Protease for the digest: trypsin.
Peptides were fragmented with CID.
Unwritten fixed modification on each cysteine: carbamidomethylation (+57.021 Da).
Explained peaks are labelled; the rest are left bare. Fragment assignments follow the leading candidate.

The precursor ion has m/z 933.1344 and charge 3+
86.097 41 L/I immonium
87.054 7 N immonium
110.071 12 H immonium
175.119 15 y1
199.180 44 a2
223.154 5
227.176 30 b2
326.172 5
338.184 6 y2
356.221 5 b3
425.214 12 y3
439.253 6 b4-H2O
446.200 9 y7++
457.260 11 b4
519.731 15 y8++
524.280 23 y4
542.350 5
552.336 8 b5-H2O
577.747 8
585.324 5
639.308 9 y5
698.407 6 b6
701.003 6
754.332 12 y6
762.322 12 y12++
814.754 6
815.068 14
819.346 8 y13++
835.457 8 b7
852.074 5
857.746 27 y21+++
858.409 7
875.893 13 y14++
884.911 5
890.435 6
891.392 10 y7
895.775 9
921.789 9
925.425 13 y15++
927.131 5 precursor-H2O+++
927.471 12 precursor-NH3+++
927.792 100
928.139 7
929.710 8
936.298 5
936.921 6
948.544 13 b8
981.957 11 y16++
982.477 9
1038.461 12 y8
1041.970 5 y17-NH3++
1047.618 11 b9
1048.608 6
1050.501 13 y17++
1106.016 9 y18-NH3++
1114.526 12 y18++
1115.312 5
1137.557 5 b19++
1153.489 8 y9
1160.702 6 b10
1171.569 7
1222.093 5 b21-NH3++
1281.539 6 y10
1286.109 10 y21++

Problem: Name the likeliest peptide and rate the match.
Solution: IIETLQHIVLNNQQDFHDDVSYR (very high)